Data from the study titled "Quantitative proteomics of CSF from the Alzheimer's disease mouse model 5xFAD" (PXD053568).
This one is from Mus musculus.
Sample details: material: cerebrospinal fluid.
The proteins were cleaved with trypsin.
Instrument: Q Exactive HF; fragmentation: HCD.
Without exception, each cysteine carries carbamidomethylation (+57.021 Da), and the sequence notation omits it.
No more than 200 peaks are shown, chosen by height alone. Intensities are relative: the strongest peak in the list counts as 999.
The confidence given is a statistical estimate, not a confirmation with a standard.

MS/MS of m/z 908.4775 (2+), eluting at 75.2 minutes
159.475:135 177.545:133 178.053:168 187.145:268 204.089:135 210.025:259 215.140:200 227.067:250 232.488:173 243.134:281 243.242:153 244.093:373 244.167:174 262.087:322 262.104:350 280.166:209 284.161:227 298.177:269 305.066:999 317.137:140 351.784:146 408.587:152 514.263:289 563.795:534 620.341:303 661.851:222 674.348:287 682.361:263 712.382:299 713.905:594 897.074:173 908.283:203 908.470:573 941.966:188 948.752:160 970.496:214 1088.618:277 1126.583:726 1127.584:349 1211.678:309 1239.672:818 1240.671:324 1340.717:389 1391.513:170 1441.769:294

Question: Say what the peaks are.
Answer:
y2 +EN: 262.104
b6: 674.348
b9 +PAQ: 970.496
b10++ +G: 514.263
b11 +V: 1126.583
b11++: 563.795
b12 +I: 1239.672
b12++: 620.341
b13 +T: 1340.717
b14 +T: 1441.769
y2-H2O: 244.093
b14-H2O++: 712.382
a12: 1211.678
TL-CO internal: 187.145
TL internal: 215.140
LE internal: 243.134
b11 M+1: 1127.584
b12 M+1: 1240.671

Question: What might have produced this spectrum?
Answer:
#1 DTLTSRPAQGVITTLEN (prob. 99%)

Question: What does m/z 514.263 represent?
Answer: Assignment for m/z 514.263: b10++, i.e. the first 10 residues (DTLTSRPAQG), charge 2+.

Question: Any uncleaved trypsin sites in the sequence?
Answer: None.

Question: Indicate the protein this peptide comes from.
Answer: Fibronectin (Fn1, P11276), residues 1887 to 1903.